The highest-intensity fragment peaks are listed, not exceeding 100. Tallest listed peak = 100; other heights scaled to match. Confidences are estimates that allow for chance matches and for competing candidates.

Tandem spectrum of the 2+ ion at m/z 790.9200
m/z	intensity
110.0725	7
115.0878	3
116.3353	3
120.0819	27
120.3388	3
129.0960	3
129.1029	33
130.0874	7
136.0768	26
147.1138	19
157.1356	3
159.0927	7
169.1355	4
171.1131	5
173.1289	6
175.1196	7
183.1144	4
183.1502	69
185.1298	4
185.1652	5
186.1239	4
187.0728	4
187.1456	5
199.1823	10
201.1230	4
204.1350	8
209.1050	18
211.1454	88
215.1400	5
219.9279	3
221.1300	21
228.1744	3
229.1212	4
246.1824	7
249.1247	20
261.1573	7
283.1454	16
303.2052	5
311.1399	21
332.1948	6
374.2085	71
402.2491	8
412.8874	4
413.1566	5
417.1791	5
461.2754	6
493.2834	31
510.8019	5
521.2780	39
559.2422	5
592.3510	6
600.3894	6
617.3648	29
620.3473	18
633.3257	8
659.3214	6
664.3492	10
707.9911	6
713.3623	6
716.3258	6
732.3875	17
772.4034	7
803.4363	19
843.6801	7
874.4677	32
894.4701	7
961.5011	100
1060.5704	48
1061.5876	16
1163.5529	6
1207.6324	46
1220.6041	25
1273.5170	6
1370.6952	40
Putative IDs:
1. PLYFVSAADGTNVVK: 99%
Elemental formula: C73H113N17O22
Monoisotopic mass: 1579.8246 Da
Explained intensity: 70%
Observed mass: 1579.825 Da
Assigned peaks: 961.5011 is y10, 211.1454 is b2, 374.2085 is b3, 183.1502 is a2, 1060.5704 is y11, 1207.6324 is y12, 1370.6952 is y13, 521.2780 is b4, 129.1029 is y1-18, 874.4677 is y9, 493.2834 is a4, 617.3648 is y6, 120.0819 is imm(F), 136.0768 is imm(Y), 311.1399 is internal YF, 803.4363 is y8, 147.1138 is y1, 620.3473 is b5, 732.3875 is y7, 283.1454 is internal YF-28, 130.0874 is y1-17, 246.1824 is y2, 592.3510 is a5, 187.0728 is internal AD

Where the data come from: Organism: Homo sapiens. Acquired with HCD fragmentation.